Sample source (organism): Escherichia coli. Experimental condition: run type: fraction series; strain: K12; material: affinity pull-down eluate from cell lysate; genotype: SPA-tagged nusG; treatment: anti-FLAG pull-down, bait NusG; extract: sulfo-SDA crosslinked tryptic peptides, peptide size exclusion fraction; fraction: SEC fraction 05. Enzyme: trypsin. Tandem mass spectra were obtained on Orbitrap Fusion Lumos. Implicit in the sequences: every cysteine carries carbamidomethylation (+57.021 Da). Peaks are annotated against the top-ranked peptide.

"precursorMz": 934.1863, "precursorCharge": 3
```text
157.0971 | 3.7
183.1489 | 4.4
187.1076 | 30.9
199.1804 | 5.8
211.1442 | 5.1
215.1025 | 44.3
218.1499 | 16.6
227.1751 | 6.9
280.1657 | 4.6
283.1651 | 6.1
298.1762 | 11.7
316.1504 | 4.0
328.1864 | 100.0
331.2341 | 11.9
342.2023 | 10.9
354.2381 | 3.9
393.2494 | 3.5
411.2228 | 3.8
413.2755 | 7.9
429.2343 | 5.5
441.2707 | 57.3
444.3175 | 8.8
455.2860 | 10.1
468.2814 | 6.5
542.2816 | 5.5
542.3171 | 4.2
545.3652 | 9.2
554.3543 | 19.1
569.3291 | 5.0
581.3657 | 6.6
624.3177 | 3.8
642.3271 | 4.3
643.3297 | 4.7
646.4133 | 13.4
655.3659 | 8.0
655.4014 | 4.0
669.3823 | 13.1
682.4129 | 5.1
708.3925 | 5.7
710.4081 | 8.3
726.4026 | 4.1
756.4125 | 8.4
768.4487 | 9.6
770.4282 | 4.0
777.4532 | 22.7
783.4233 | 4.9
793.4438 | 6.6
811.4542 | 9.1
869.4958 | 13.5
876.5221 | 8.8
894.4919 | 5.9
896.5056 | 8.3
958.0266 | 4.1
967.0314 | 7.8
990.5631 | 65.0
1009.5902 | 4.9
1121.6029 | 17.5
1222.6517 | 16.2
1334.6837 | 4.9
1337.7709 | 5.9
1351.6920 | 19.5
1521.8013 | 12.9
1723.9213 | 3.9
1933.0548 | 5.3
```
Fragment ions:
- 218.1499: y2 +AK
- 331.2341: y3 +I
- 444.3175: y4 +L
- 545.3652: y5 +T
- 646.4133: y6 +T
- 777.4532: y7 +M
- 876.5221: y8 +V
- 990.5631: y10 +GG
- 1121.6029: y11 +M
- 1222.6517: y12 +T
- 1351.6920: y13 +E
- 1521.8013: y15 +GI
- 215.1025: b2 +DV
- 328.1864: b3 +L
- 441.2707: b4 +L
- 554.3543: b5 +L
- 669.3823: b6 +D
- 768.4487: b7 +V
- 869.4958: b8 +T
- 187.1076: a2
- 413.2755: a4
- 157.0971: internal GV
- 183.1489: internal PL-28
- 199.1804: internal LL-28
- 211.1442: internal PL
- 227.1751: internal LL
- 280.1657: internal VTP-18
- 298.1762: internal VTP
- 316.1504: internal DVT
- 342.2023: internal LLD
- 429.2343: internal LDVT
- 455.2860: internal LLLD
- 468.2814: internal PLSLG
- 581.3657: internal PLSLGI
Putative IDs:
- DVLLLDVTPLSLGIETMGGVMTTLIAK: near certain
Modified residues: none
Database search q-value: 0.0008
Protein: Chaperone protein DnaK (dnaK, P0A6Z0)